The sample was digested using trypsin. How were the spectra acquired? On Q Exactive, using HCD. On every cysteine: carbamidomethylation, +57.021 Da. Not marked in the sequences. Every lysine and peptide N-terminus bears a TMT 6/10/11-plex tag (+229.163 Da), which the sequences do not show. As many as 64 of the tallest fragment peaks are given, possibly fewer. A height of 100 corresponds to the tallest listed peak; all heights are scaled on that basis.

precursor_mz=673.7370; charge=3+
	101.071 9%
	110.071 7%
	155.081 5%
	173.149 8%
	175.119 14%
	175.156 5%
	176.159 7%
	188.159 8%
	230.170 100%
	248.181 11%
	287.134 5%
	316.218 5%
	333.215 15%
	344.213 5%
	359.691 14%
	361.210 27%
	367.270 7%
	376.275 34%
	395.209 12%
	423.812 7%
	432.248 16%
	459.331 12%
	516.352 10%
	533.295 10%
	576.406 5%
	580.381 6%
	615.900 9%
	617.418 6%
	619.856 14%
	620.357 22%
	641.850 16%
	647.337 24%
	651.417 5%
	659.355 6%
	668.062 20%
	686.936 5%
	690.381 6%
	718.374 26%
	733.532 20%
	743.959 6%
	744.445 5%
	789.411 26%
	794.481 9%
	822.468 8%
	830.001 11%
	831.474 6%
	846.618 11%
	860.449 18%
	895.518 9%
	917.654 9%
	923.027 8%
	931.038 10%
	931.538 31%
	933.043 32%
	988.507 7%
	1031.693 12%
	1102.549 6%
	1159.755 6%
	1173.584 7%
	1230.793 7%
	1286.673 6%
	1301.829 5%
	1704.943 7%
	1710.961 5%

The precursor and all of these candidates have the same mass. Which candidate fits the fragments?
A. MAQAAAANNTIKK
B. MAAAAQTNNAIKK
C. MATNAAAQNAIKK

Answer: C, MATNAAAQNAIKK.

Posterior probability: 0.99
Assignments:
| m/z | ion |
|---|---|
| 101.07 | imm. Q |
| 230.17 | whole tag |
| 287.13 | internal ATN |
| 333.22 | a1 |
| 361.21 | b1 |
| 367.27 | y2^2+ |
| 376.28 | y1 |
| 423.81 | y3^2+ |
| 432.25 | b2 |
| 459.33 | y4^2+ |
| 516.35 | y5^2+ |
| 533.30 | b3 |
| 580.38 | y6^2+ |
| 615.90 | y7^2+ |
| 647.34 | b4 |
| 651.42 | y8^2+ |
| 668.06 | parent-17^3+ |
| 686.94 | y9^2+ |
| 690.38 | a5 |
| 718.37 | b5 |
| 733.53 | y2 |
| 743.96 | y10^2+ |
| 789.41 | b6 |
| 794.48 | y11^2+ |
| 822.47 | b12^2+ |
| 830.00 | y12^2+ |
| 846.62 | y3 |
| 860.45 | b7 |
| 917.65 | y4 |
| 988.51 | b8 |
| 1031.69 | y5 |
| 1102.55 | b9 |
| 1159.76 | y6 |
| 1173.58 | b10 |
| 1230.79 | y7 |
| 1286.67 | b11 |
| 1301.83 | y8 |